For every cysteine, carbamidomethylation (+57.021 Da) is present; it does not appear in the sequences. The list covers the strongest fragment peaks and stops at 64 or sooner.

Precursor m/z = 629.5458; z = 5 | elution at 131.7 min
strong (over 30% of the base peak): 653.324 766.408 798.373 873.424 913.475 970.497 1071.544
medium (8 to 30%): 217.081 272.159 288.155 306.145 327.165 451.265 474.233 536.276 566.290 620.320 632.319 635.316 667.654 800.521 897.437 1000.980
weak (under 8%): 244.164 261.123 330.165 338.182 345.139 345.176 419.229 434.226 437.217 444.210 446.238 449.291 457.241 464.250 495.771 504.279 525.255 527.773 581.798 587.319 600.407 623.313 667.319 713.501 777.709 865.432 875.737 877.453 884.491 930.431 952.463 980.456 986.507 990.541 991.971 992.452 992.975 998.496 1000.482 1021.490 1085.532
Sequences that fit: {"GSEPHKAAVIGDTIGDPLKDTSGPSLNILIK": "fairly confident"}
Chemical formula: C138H231N37O46; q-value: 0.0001; Neutral mass: 3142.693 Da; Stretches of unproven order: G1-V9, G11-D12, G15-G23, N27-K31
Peak identities: 345.176: b7-18^2; 449.291: y8^2; 495.771: b10^2; 581.798: b12^2; 600.407: y5; 623.313: b13-18^2; 632.319: b13^2; 713.501: y6; 800.521: y7; 877.453: b9; 884.491: y17^2; 990.541: b10

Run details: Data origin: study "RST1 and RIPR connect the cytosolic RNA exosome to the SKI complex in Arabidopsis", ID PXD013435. Sample source (organism): Arabidopsis thaliana. Sample conditions: strain: Col-0; material: flower buds. Proteolysis: trypsin. MS used: Q Exactive.